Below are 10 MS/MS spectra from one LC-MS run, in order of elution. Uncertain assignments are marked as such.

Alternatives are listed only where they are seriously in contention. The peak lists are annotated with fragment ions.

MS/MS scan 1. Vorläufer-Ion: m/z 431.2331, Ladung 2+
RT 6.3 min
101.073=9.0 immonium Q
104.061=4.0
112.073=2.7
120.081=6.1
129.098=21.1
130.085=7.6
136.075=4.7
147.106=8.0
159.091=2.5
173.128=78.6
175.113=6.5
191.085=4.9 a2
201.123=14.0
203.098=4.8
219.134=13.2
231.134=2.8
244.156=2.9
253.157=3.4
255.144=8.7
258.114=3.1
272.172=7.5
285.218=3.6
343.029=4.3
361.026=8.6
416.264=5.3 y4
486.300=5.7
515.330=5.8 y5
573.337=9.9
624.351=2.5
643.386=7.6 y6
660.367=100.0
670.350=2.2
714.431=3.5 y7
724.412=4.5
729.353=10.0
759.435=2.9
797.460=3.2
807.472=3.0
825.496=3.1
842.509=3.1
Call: M[Oxidation]AQVAIGR - 80%; or none of these - 20%

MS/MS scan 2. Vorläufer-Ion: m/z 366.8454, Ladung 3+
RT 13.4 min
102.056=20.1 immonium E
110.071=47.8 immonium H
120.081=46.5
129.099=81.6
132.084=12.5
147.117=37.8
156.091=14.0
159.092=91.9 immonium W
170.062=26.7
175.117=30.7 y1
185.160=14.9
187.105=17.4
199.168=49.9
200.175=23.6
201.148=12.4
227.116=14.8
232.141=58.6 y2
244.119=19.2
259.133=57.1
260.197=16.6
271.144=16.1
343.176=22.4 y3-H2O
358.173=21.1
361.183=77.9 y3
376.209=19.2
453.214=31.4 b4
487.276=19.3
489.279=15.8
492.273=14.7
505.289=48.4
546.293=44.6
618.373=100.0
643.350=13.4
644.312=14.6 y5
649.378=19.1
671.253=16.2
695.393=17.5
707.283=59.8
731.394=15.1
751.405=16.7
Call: DTHVPWEGR picked at isotope +2 - 95%

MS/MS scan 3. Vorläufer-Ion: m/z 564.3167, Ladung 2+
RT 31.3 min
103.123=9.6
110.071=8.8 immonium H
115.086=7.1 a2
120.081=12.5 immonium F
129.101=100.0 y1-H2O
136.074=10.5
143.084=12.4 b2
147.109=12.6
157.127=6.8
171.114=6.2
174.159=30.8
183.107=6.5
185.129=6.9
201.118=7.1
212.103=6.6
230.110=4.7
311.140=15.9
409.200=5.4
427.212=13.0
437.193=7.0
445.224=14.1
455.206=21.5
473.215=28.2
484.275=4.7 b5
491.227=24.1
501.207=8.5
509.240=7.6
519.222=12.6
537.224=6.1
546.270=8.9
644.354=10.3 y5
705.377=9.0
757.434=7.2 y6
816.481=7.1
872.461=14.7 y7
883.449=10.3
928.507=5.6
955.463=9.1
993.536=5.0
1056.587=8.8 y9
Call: AAIDIFVNHK - 85%; or none of these - 15%

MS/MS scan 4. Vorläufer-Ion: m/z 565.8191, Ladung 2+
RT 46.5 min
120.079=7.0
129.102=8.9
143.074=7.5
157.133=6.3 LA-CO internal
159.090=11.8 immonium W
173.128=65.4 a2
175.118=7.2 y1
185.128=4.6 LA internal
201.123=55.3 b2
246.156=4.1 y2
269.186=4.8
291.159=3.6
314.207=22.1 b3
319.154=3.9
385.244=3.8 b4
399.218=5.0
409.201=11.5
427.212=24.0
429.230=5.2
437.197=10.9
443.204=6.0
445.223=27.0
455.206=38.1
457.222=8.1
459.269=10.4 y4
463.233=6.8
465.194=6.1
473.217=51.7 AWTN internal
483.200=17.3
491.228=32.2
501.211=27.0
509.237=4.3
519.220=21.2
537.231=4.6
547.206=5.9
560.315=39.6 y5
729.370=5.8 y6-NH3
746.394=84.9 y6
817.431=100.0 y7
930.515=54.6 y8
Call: SLLAWTNVAR - 99%

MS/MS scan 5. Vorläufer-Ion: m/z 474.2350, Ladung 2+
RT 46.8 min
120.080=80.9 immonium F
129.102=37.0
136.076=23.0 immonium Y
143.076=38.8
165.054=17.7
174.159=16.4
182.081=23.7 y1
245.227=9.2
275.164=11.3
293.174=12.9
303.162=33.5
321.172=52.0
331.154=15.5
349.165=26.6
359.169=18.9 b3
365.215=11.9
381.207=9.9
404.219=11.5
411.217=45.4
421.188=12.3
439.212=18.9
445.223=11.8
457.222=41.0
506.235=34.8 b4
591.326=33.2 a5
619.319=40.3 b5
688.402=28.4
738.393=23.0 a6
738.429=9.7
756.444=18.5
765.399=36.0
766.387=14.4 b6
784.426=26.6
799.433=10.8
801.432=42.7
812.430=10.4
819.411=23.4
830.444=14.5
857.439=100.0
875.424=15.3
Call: RSDFIFY - 90%

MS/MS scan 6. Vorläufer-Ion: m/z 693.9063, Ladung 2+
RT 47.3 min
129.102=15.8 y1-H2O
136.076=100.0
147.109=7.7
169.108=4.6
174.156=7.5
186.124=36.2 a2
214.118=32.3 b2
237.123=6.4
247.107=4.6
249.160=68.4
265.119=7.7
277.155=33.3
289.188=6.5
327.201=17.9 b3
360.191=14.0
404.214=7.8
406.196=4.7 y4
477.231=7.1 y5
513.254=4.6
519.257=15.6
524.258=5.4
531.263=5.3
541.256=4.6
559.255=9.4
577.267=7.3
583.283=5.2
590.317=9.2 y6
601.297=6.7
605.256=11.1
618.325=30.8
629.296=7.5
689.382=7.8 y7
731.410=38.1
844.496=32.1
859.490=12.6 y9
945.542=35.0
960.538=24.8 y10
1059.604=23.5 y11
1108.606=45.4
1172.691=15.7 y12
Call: NVIVTGIVLASDGK picked at isotope +1 - 99%

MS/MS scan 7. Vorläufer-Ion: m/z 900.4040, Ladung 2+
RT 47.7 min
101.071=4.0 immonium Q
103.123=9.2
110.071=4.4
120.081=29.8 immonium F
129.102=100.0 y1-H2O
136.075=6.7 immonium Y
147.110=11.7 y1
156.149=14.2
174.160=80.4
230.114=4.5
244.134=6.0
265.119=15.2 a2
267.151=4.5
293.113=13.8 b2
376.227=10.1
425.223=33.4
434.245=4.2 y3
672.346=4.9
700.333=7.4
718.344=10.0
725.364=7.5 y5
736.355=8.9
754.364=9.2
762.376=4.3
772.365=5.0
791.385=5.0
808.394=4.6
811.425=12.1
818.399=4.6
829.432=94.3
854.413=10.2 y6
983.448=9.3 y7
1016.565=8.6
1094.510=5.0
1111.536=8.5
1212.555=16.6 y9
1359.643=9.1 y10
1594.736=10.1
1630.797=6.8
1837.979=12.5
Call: EYFFTQEEYQTWK picked at isotope +1 - 99%

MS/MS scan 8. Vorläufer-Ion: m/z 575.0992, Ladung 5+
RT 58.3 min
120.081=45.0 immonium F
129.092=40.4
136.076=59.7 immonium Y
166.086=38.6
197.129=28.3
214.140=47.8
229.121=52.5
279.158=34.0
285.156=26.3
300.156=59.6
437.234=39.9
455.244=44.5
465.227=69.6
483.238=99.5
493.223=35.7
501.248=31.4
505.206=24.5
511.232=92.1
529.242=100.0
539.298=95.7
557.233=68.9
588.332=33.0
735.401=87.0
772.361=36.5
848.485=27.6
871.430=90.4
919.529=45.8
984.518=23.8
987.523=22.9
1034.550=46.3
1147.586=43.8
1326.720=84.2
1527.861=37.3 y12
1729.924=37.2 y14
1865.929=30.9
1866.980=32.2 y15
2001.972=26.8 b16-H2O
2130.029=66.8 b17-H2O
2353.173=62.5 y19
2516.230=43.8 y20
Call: QILYDELEHSDFRPYLQALNIHR picked at isotope +1 - 75%; or none of these - 25%

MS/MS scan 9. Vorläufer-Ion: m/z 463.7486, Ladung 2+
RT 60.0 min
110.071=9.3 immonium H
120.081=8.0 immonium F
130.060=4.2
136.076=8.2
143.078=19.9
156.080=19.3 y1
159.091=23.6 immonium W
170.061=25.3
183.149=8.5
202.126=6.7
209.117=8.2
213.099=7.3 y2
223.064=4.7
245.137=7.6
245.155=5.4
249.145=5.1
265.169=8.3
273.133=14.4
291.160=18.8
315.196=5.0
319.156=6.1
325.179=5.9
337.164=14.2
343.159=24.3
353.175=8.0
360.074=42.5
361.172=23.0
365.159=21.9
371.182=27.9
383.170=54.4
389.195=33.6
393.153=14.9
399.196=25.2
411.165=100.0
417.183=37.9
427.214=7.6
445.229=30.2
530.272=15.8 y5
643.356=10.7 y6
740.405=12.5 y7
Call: WPIGLFGH - 90%

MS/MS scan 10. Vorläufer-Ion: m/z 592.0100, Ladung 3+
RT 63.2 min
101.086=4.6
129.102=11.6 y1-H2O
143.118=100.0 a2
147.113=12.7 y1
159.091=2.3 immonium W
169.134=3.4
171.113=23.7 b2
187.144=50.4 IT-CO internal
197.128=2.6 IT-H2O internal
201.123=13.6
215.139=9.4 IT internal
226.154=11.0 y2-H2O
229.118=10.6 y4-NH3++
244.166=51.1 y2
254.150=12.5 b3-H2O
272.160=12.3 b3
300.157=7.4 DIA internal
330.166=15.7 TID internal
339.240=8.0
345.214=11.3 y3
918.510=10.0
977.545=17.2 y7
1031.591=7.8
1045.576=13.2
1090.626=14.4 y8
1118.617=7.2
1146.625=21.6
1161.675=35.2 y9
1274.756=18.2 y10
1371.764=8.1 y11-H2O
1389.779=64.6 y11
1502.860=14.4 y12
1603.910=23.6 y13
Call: GITIDIALWK[Trimethyl]FETPK - 85%; or none of these - 15%

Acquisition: The sample was digested using trypsin.